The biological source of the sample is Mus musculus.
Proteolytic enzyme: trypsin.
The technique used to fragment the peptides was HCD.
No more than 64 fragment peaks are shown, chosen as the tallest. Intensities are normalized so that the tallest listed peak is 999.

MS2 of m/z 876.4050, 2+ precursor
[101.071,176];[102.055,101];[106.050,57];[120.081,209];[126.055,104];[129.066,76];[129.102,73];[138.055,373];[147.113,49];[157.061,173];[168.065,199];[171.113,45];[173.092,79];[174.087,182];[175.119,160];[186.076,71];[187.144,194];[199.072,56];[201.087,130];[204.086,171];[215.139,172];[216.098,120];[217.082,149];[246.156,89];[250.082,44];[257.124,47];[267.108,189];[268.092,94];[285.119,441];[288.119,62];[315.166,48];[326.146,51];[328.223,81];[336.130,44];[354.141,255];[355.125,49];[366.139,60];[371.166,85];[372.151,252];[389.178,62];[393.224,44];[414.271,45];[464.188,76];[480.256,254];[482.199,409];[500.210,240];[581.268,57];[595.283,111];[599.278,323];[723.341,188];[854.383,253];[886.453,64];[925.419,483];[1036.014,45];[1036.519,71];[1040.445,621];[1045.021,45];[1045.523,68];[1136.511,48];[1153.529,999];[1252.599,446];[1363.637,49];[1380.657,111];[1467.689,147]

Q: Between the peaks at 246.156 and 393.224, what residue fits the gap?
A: The difference is 147.068, which corresponds to phenylalanine (F), residue mass 147.068.

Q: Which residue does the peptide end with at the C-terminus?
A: It is arginine (R).

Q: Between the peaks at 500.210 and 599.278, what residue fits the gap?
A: The distance between the peaks is 99.068, which fits the residue mass of valine (V), 99.068.

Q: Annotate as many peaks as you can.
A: 175.119 y1, 246.156 y2, 393.224 y3, 480.256 y4, 595.283 y5, 723.341 y6, 854.383 y7, 925.419 y8, 1040.445 y9, 1153.529 y10, 1252.599 y11, 1380.657 y12, 1467.689 y13, 157.061 b1, 285.119 b2, 372.151 b3, 500.210 b4, 599.278 b5, 1136.511 y10-17, 1363.637 y12-17, 267.108 b2-18, 268.092 b2-17, 354.141 b3-18, 355.125 b3-17, 482.199 b4-18, 581.268 b5-18, 129.066 a1, 257.124 a2, 216.098 int(QS), 315.166 int(SQV), 101.071 immonium Q, 120.081 immonium F

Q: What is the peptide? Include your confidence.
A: [+27.9949]-QQSQVLDAMQDSFAR 0.90

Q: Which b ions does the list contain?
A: b1, b2, b3, b4 and b5.

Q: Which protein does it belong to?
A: Clusterin (Clu, Q06890), residues 167 to 181.